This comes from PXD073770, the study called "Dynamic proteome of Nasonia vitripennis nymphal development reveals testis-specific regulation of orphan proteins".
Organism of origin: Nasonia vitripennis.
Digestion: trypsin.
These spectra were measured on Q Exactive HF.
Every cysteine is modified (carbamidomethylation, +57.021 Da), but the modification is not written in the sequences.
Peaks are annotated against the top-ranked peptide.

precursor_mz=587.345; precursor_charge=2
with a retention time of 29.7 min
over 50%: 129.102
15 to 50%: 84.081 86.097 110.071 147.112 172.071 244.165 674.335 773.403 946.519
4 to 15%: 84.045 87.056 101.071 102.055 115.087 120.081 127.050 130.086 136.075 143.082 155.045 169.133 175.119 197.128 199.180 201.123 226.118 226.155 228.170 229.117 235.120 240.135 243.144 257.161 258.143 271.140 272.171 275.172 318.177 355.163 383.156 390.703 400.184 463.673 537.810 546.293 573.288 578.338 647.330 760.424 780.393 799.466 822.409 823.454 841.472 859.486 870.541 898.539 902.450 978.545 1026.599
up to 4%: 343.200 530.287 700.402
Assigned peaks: {"y1-H2O+": 129.102, "y9+": 946.519, "y1+": 147.112, "imm. K-NH3": 84.081, "imm. L/I": 86.097, "b2+": 228.170, "y1-NH3+": 130.086, "y7+": 760.424, "y6+": 647.330, "y10++": 537.810, "y5+": 546.293, "parent-H2O++": 578.338, "y8+": 859.486, "y3+": 318.177, "y2-H2O+": 243.144, "y8-H2O+": 841.472, "imm. N": 87.056}
Call: VKSVITLDGNK (0.99)
Mods: none
Chemical formula: C51H92N14O17
Theoretical neutral mass: 1172.6765 Da
Matched intensity: 39%
Source protein: Fatty acid-binding protein, muscle (100120312, A0A7M7G8K8)
Taxon: Nasonia vitripennis
Measured neutral mass: 1172.675 Da
Order not fixed by the main ion series: L7-D8, G9-N10
Likely also present: GNVEVTVDDPK/2 at m/z 586.79, with b2+ 172.071, y2+ 244.165, b3+ 271.140, b4+ 400.184, y5+ 573.288, y6+ 674.335, y7+ 773.403, y8+ 902.450